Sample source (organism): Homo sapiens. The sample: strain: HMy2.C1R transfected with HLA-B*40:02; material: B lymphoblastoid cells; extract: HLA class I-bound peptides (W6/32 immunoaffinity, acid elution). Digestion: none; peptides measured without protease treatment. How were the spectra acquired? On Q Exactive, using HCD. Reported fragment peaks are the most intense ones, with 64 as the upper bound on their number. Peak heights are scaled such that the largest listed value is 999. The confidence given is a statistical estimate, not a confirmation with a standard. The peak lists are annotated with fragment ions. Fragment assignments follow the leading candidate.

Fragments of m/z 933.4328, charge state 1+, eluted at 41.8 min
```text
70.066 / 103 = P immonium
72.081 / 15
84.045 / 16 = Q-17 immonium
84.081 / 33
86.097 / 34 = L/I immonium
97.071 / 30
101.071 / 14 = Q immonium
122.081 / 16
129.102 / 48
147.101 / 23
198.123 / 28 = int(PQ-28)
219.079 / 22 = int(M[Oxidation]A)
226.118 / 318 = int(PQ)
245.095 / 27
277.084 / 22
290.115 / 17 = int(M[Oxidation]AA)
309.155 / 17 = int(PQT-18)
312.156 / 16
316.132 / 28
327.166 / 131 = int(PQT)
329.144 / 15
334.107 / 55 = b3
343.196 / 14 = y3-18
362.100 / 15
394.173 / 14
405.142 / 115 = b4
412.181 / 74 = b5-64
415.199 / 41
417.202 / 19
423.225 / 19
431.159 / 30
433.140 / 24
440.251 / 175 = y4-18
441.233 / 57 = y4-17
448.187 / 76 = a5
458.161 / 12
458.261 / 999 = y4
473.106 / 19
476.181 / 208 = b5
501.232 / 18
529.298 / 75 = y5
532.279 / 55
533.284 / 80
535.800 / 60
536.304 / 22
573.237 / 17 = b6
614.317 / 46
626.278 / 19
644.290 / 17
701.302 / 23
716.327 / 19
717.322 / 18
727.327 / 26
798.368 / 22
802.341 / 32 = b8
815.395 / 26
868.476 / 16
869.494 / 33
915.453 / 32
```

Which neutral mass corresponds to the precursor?
Applying (m/z − 1.00728) × 1 yields 932.426 Da.

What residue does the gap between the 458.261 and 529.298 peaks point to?
The residue matching the gap of 71.037 is alanine (A), residue mass 71.037.

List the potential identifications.
ADM[Oxidation]AAPQTL (prob. 0.99)